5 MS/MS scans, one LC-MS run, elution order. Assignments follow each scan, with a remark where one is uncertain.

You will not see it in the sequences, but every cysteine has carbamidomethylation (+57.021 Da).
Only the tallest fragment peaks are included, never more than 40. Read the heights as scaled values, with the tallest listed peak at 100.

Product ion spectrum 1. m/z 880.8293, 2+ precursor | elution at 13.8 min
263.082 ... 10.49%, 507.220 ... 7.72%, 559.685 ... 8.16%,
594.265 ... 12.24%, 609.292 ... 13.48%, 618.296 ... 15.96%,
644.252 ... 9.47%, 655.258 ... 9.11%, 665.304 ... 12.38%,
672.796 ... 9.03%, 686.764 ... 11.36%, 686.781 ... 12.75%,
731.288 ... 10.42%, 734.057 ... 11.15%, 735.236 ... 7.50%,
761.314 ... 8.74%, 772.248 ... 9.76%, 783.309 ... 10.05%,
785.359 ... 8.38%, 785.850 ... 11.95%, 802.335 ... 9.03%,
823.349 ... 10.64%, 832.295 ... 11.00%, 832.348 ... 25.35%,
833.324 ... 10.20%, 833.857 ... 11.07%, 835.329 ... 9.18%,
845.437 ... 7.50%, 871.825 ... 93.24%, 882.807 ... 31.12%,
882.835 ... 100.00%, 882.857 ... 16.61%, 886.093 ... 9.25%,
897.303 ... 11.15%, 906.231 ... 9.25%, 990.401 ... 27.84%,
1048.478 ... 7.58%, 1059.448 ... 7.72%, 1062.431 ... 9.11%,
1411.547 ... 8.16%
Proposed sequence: EDGSSKS[Phospho]PDCPVCSR
ID confidence: probable, 90%
Identified fragments:
263.082 ... 10.49% unassigned, 507.220 ... 7.72% unassigned, 559.685 ... 8.16% unassigned,
594.265 ... 12.24% y10-H3PO4^2+, 609.292 ... 13.48% unassigned, 618.296 ... 15.96% y5,
644.252 ... 9.47% unassigned, 655.258 ... 9.11% unassigned, 665.304 ... 12.38% unassigned,
672.796 ... 9.03% unassigned, 686.764 ... 11.36% unassigned, 686.781 ... 12.75% y11^2+,
731.288 ... 10.42% unassigned, 734.057 ... 11.15% unassigned, 735.236 ... 7.50% unassigned,
761.314 ... 8.74% y6-NH3, 772.248 ... 9.76% unassigned, 783.309 ... 10.05% unassigned,
785.359 ... 8.38% unassigned, 785.850 ... 11.95% unassigned, 802.335 ... 9.03% unassigned,
823.349 ... 10.64% unassigned, 832.295 ... 11.00% unassigned, 832.348 ... 25.35% unassigned,
833.324 ... 10.20% unassigned, 833.857 ... 11.07% unassigned, 835.329 ... 9.18% unassigned,
845.437 ... 7.50% unassigned, 871.825 ... 93.24% precursor-H2O^2+, 882.807 ... 31.12% unassigned,
882.835 ... 100.00% unassigned, 882.857 ... 16.61% unassigned, 886.093 ... 9.25% unassigned,
897.303 ... 11.15% unassigned, 906.231 ... 9.25% unassigned, 990.401 ... 27.84% y8,
1048.478 ... 7.58% unassigned, 1059.448 ... 7.72% y9-H3PO4, 1062.431 ... 9.11% unassigned,
1411.547 ... 8.16% unassigned

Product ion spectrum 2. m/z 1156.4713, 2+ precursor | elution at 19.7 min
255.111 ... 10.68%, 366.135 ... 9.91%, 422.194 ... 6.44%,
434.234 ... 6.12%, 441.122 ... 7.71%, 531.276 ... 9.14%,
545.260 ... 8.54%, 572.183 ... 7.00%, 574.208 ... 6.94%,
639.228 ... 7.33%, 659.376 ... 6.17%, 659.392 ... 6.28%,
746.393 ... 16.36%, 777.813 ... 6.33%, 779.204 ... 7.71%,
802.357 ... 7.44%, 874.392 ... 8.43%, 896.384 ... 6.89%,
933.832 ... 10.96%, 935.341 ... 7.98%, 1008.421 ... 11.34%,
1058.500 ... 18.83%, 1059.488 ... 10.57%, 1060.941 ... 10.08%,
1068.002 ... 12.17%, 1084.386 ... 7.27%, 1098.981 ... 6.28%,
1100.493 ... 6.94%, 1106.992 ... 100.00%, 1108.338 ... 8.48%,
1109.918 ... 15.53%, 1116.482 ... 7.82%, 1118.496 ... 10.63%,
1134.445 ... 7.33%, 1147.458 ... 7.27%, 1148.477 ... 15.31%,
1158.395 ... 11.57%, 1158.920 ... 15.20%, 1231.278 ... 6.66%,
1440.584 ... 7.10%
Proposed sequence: RDSS[Phospho]ESQLASTES[Phospho]DKPTTGR
ID confidence: outside chance, 10%
Lower-ranked matches: RDS[Phospho]SESQLASTES[Phospho]DKPTTGR [outside chance, 10%]; RDSSES[Phospho]QLASTES[Phospho]DKPTTGR [outside chance, 10%]
The doubt is over which residue is modified.
Identified fragments, assuming the first:
255.111 ... 10.68% b2-NH3, 366.135 ... 9.91% unassigned, 422.194 ... 6.44% unassigned,
434.234 ... 6.12% y4, 441.122 ... 7.71% unassigned, 531.276 ... 9.14% unassigned,
545.260 ... 8.54% unassigned, 572.183 ... 7.00% unassigned, 574.208 ... 6.94% unassigned,
639.228 ... 7.33% unassigned, 659.376 ... 6.17% y6, 659.392 ... 6.28% unassigned,
746.393 ... 16.36% unassigned, 777.813 ... 6.33% unassigned, 779.204 ... 7.71% unassigned,
802.357 ... 7.44% unassigned, 874.392 ... 8.43% unassigned, 896.384 ... 6.89% unassigned,
933.832 ... 10.96% unassigned, 935.341 ... 7.98% unassigned, 1008.421 ... 11.34% unassigned,
1058.500 ... 18.83% unassigned, 1059.488 ... 10.57% unassigned, 1060.941 ... 10.08% unassigned,
1068.002 ... 12.17% unassigned, 1084.386 ... 7.27% unassigned, 1098.981 ... 6.28% unassigned,
1100.493 ... 6.94% unassigned, 1106.992 ... 100.00% unassigned, 1108.338 ... 8.48% unassigned,
1109.918 ... 15.53% unassigned, 1116.482 ... 7.82% unassigned, 1118.496 ... 10.63% unassigned,
1134.445 ... 7.33% unassigned, 1147.458 ... 7.27% precursor-H2O^2+, 1148.477 ... 15.31% unassigned,
1158.395 ... 11.57% unassigned, 1158.920 ... 15.20% unassigned, 1231.278 ... 6.66% unassigned,
1440.584 ... 7.10% b13-H3PO4

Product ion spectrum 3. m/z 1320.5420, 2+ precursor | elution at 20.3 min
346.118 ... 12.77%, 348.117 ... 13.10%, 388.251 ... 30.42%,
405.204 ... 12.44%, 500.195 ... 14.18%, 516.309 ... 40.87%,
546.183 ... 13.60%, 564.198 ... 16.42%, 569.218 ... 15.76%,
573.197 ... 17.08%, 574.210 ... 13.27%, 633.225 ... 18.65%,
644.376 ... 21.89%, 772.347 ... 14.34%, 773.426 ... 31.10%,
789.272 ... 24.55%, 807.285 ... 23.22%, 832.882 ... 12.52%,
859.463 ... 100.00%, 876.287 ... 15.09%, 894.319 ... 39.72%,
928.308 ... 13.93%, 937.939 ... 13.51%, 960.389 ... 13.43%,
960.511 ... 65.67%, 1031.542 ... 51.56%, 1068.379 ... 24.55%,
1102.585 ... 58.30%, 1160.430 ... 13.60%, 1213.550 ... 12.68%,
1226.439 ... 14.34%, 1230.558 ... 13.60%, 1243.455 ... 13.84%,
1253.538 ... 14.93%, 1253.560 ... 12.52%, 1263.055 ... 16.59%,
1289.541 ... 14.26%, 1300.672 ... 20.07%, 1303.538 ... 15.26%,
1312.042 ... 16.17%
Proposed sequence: M[Oxidation]AEESSSSSSSSS[Phospho]PTAATSQQQQLK
ID confidence: outside chance, 35%
Lower-ranked matches: M[Oxidation]AEESSSS[Phospho]SSSSSPTAATSQQQQLK [outside chance, 10%]; M[Oxidation]AEESSSSSSS[Phospho]SSPTAATSQQQQLK [outside chance, 10%]; M[Oxidation]AEESSSSSS[Phospho]SSSPTAATSQQQQLK [outside chance, 10%]
The doubt is over which residue is modified.
Identified fragments, assuming the first:
346.118 ... 12.77% unassigned, 348.117 ... 13.10% b3, 388.251 ... 30.42% y3,
405.204 ... 12.44% unassigned, 500.195 ... 14.18% b5-CH4SO, 516.309 ... 40.87% y4,
546.183 ... 13.60% b5-H2O, 564.198 ... 16.42% b5, 569.218 ... 15.76% unassigned,
573.197 ... 17.08% unassigned, 574.210 ... 13.27% unassigned, 633.225 ... 18.65% b6-H2O,
644.376 ... 21.89% y5, 772.347 ... 14.34% unassigned, 773.426 ... 31.10% unassigned,
789.272 ... 24.55% unassigned, 807.285 ... 23.22% b8-H2O, 832.882 ... 12.52% unassigned,
859.463 ... 100.00% y7, 876.287 ... 15.09% unassigned, 894.319 ... 39.72% b9-H2O,
928.308 ... 13.93% unassigned, 937.939 ... 13.51% unassigned, 960.389 ... 13.43% unassigned,
960.511 ... 65.67% y8, 1031.542 ... 51.56% y9, 1068.379 ... 24.55% b11-H2O,
1102.585 ... 58.30% y10, 1160.430 ... 13.60% unassigned, 1213.550 ... 12.68% unassigned,
1226.439 ... 14.34% unassigned, 1230.558 ... 13.60% unassigned, 1243.455 ... 13.84% unassigned,
1253.538 ... 14.93% unassigned, 1253.560 ... 12.52% unassigned, 1263.055 ... 16.59% unassigned,
1289.541 ... 14.26% unassigned, 1300.672 ... 20.07% y12, 1303.538 ... 15.26% unassigned,
1312.042 ... 16.17% precursor-NH3^2+

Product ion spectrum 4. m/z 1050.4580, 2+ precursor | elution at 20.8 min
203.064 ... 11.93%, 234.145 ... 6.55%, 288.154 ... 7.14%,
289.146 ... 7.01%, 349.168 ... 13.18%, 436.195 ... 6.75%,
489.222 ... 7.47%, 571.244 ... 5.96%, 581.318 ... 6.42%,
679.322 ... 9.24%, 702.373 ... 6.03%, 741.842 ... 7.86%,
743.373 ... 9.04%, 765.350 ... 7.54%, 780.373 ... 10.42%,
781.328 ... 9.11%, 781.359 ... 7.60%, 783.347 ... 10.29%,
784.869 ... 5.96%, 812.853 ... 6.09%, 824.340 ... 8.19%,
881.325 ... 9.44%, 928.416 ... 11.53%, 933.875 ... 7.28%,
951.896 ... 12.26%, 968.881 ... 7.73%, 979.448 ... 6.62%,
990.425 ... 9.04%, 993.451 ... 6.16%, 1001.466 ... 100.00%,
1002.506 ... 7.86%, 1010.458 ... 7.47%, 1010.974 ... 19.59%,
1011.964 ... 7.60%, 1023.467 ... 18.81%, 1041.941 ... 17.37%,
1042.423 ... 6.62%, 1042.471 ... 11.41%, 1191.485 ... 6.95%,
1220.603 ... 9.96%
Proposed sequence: MRPNSNT[Phospho]PVNETATASDSK
ID confidence: favoured, 70%
Lower-ranked matches: MRPNS[Phospho]NTPVNETATASDSK [outside chance, 30%]
The doubt is over which residue is modified.
Identified fragments, assuming the first:
203.064 ... 11.93% int SD, 234.145 ... 6.55% y2, 288.154 ... 7.14% b2,
289.146 ... 7.01% unassigned, 349.168 ... 13.18% y3, 436.195 ... 6.75% y4,
489.222 ... 7.47% y5-H2O, 571.244 ... 5.96% unassigned, 581.318 ... 6.42% unassigned,
679.322 ... 9.24% y7, 702.373 ... 6.03% unassigned, 741.842 ... 7.86% unassigned,
743.373 ... 9.04% unassigned, 765.350 ... 7.54% unassigned, 780.373 ... 10.42% y8,
781.328 ... 9.11% unassigned, 781.359 ... 7.60% unassigned, 783.347 ... 10.29% b7-H3PO4,
784.869 ... 5.96% unassigned, 812.853 ... 6.09% unassigned, 824.340 ... 8.19% b15-NH3^2+,
881.325 ... 9.44% b7, 928.416 ... 11.53% b18-H3PO4^2+, 933.875 ... 7.28% b17^2+,
951.896 ... 12.26% unassigned, 968.881 ... 7.73% b18-NH3^2+, 979.448 ... 6.62% unassigned,
990.425 ... 9.04% unassigned, 993.451 ... 6.16% unassigned, 1001.466 ... 100.00% precursor-H3PO4^2+,
1002.506 ... 7.86% unassigned, 1010.458 ... 7.47% unassigned, 1010.974 ... 19.59% unassigned,
1011.964 ... 7.60% unassigned, 1023.467 ... 18.81% y10, 1041.941 ... 17.37% precursor-NH3^2+,
1042.423 ... 6.62% unassigned, 1042.471 ... 11.41% unassigned, 1191.485 ... 6.95% b10,
1220.603 ... 9.96% unassigned

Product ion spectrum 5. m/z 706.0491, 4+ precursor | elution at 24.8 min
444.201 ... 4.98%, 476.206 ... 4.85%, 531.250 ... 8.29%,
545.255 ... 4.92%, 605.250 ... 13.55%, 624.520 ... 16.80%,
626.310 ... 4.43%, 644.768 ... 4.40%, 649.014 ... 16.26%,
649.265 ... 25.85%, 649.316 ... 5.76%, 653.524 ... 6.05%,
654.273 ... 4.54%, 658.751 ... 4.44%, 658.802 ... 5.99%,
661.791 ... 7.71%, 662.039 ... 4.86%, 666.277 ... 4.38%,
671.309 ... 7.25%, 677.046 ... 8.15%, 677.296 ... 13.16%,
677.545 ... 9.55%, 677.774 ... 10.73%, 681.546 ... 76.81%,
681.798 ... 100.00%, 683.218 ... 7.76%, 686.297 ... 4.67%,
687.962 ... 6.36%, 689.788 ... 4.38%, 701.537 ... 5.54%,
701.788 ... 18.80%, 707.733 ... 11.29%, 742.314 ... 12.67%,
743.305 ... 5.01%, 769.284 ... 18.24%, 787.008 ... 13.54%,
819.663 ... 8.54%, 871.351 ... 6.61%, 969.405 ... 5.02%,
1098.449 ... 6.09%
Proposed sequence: LDHDLS[Phospho]LDRESEAGTGSSEHEDGER
ID confidence: uncertain, 50%
Lower-ranked matches: LDHDLSLDRES[Phospho]EAGTGSSEHEDGER [outside chance, 30%]; LDHDLSLDRESEAGTGSS[Phospho]EHEDGER [outside chance, 5%]
The doubt is over which residue is modified.
Identified fragments, assuming the first:
444.201 ... 4.98% unassigned, 476.206 ... 4.85% y4, 531.250 ... 8.29% unassigned,
545.255 ... 4.92% unassigned, 605.250 ... 13.55% y5, 624.520 ... 16.80% unassigned,
626.310 ... 4.43% unassigned, 644.768 ... 4.40% unassigned, 649.014 ... 16.26% y23^4+,
649.265 ... 25.85% y23^4+ isotope, 649.316 ... 5.76% unassigned, 653.524 ... 6.05% unassigned,
654.273 ... 4.54% unassigned, 658.751 ... 4.44% unassigned, 658.802 ... 5.99% unassigned,
661.791 ... 7.71% unassigned, 662.039 ... 4.86% unassigned, 666.277 ... 4.38% y13^2+,
671.309 ... 7.25% unassigned, 677.046 ... 8.15% unassigned, 677.296 ... 13.16% unassigned,
677.545 ... 9.55% unassigned, 677.774 ... 10.73% y24^4+, 681.546 ... 76.81% precursor-H3PO4^4+,
681.798 ... 100.00% precursor-H3PO4^4+ isotope, 683.218 ... 7.76% unassigned, 686.297 ... 4.67% unassigned,
687.962 ... 6.36% unassigned, 689.788 ... 4.38% unassigned, 701.537 ... 5.54% precursor-H2O^4+,
701.788 ... 18.80% precursor-NH3^4+, 707.733 ... 11.29% unassigned, 742.314 ... 12.67% y6,
743.305 ... 5.01% y20^3+, 769.284 ... 18.24% unassigned, 787.008 ... 13.54% unassigned,
819.663 ... 8.54% unassigned, 871.351 ... 6.61% y7, 969.405 ... 5.02% unassigned,
1098.449 ... 6.09% unassigned

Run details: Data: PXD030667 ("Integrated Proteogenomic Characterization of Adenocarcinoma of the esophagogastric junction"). The sample analysed here came from Homo sapiens. The proteins were cleaved with trypsin. MS instrument: autoflex.